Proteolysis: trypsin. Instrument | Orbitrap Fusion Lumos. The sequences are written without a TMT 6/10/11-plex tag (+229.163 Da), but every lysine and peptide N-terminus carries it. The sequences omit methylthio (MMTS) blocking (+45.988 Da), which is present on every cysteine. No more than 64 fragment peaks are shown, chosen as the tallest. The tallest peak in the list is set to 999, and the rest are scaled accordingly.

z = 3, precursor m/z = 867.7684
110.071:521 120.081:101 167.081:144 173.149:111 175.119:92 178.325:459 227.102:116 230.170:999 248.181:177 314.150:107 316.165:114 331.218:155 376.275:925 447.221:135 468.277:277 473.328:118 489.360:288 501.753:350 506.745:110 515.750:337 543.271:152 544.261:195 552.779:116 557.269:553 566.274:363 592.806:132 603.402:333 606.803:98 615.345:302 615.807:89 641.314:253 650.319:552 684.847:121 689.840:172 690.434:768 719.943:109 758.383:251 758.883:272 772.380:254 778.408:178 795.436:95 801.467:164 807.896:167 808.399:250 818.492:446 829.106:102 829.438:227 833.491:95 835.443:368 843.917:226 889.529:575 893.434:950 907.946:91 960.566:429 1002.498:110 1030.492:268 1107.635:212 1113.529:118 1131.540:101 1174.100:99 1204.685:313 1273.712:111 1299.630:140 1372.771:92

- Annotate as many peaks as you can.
  376.275 = y1, 489.360 = y2, 603.402 = y3, 690.434 = y4, 818.492 = y5, 889.529 = y6, 960.566 = y7, 1107.635 = y8, 1204.685 = y9, 331.218 = b1, 468.277 = b2, 615.345 = b3, 778.408 = b4, 893.434 = b5, 447.221 = b5++, 1030.492 = b6, 515.750 = b6++, 1131.540 = b7, 566.274 = b7++, 615.807 = b8++, 801.467 = y5-NH3, 1273.712 = y10-H3PO4, 1372.771 = y11-H3PO4, 506.745 = b6-H2O++, 557.269 = b7-H2O++, 606.803 = b8-H2O++, 1299.630 = b9-H3PO4, 650.319 = b9-H3PO4++, 772.380 = b11-H3PO4++, 807.896 = b12-H3PO4++, 1002.498 = a6, 316.165 = internal PFA, 110.071 = immonium H, 120.081 = immonium F, 230.170 = whole tag, 808.399 = b12-H3PO4++ iso1

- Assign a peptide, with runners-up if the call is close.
  1. THFYDHTVS[+79.9663]PFAAQSNIK 99%

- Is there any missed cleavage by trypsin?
  The peptide contains none.